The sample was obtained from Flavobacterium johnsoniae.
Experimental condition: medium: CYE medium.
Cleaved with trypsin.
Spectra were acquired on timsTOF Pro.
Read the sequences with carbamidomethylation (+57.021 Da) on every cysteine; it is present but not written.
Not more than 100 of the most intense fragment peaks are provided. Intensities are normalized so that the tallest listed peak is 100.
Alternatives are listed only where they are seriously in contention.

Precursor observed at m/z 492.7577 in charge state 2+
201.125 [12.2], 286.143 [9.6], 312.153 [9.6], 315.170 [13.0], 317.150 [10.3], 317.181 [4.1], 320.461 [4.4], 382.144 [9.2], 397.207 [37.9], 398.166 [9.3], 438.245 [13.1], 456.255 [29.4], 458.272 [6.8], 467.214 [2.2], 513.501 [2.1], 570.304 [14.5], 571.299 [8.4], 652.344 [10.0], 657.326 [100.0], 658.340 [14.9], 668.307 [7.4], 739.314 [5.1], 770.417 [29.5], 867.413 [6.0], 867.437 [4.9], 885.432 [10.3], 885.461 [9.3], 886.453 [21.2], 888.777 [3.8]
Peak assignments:
456.255	y4
570.304	y5
657.326	y6
770.417	y7
885.432	y8
438.245	y4-18
867.437	y8-18
397.207	b4-18
201.125	IS internal
Peptide call: VDISNPPSR [secure, 99%]
Modifications: none; Precursor mass error: -2.8 ppm; Bond coverage: 5 of 8; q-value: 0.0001; Observed mass: 983.501 Da; Order not shown by the fragments: P6-R9